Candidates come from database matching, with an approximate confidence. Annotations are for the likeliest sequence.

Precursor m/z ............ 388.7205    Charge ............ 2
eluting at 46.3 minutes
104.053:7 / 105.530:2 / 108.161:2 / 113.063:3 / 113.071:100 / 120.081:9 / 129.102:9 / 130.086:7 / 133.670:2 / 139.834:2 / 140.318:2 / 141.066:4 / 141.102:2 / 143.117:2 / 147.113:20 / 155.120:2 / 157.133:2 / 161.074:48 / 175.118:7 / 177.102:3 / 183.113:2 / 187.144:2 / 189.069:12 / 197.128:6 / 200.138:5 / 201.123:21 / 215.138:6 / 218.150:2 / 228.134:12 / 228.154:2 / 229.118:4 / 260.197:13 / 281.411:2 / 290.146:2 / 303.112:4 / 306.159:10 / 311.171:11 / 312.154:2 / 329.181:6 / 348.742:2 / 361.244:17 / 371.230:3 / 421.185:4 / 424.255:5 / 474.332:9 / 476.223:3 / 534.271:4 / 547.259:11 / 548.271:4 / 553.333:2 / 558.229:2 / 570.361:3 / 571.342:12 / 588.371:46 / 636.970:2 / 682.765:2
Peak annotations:
m/z 104.053: immonium M
m/z 129.102: y1-H2O
m/z 130.086: y1-NH3
m/z 147.113: y1
m/z 161.074: a2
m/z 187.144: int. LT-CO
m/z 189.069: b2
m/z 197.128: int. LT-H2O
m/z 200.138: int. NL-CO
m/z 215.138: int. LT
m/z 228.134: int. NL
m/z 260.197: y2
m/z 303.112: b3
m/z 311.171: int. NLT-H2O
m/z 329.181: int. NLT
m/z 361.244: y3
m/z 474.332: y4
m/z 570.361: y5-H2O
m/z 571.342: y5-NH3
m/z 588.371: y5
Hits:
- GMNLTLK	confident, 99%
Modifications: none
Calculated mass: 775.4262 Da
Precursor error: +0.3 ppm
Share of listed intensity explained: 52%
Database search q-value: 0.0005
Precursor neutral mass: 775.426 Da
Stretches of unproven order: G1-M2

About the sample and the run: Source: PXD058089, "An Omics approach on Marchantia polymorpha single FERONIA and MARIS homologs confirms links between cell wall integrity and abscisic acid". Organism(s): Marchantia polymorpha. The sample: run type: fraction series; material: thallus with rhizoids; pooled conditions: Tak-1, Tak-2, Mpfer-1, Mpmri-1; extract: strong cation exchange fractionation; fraction: SCX fraction 5. The proteins had been digested by trypsin. Acquisition details: instrument Q Exactive Plus, fragmentation HCD.